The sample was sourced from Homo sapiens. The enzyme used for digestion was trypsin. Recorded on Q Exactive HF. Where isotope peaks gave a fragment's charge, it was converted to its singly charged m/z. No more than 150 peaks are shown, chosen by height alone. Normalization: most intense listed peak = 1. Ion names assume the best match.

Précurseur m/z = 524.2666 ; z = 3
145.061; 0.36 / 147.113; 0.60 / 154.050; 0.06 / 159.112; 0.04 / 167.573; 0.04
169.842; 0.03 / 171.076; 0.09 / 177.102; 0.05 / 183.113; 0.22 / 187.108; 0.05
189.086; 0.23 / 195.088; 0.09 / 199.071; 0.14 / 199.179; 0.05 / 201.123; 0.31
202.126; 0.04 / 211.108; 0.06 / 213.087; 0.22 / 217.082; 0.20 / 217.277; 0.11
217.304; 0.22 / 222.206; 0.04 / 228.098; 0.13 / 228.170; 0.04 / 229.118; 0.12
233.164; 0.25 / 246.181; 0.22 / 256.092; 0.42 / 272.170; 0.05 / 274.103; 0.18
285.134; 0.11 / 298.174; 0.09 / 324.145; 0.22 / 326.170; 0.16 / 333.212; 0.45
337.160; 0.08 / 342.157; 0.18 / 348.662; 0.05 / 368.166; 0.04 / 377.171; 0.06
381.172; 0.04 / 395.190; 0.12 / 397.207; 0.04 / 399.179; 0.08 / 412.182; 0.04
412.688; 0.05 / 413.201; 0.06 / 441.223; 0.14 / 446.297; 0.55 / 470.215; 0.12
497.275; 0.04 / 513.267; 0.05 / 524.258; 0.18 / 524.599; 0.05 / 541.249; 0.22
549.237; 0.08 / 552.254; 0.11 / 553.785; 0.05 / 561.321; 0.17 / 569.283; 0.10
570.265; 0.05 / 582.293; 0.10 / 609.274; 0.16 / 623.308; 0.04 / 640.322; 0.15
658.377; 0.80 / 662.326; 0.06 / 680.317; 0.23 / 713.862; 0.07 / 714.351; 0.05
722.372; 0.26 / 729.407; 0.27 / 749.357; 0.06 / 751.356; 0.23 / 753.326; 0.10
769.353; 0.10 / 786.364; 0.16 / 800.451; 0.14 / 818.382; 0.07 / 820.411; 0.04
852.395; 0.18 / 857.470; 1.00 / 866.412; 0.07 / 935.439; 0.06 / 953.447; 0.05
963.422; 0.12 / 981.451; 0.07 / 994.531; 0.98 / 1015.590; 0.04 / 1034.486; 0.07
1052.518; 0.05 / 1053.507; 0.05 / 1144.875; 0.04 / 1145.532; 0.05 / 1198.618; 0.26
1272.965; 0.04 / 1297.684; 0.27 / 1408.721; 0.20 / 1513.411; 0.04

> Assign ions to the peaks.
147.113 -> y1, 246.181 -> y2, 333.212 -> y3, 446.297 -> y4, 561.321 -> y5, 658.377 -> y6, 729.407 -> y7, 800.451 -> y8, 857.470 -> y9, 994.531 -> y10, 1198.618 -> y12, 1297.684 -> y13, 713.862 -> y14^2, 145.061 -> b2, 274.103 -> b3, 228.170 -> y2-18, 1408.721 -> y14-18, 256.092 -> b3-18, 412.182 -> b5-18, 348.662 -> b7-18^2, 753.326 -> b8-18, 377.171 -> b8-18^2, 412.688 -> b9-18^2, 159.112 -> SV-28 internal, 183.113 -> IS-18 internal, 187.108 -> SV internal, 189.086 -> SE-28 internal, 195.088 -> HG internal, 199.071 -> SE-18 internal, 201.123 -> IS internal, 211.108 -> EV-18 internal, 213.087 -> PD internal, 217.082 -> SE internal, 229.118 -> EV internal, 285.134 -> FH internal, 326.170 -> PDI internal, 337.160 -> HGAA internal, 342.157 -> GFH internal, 397.207 -> APDI internal, 399.179 -> GFHG internal, 413.201 -> PDIS internal, 441.223 -> VGFH internal, 202.126 -> IS internal M+1

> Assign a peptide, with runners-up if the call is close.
{"GSEVGFHGAAPDISVK": "99%"}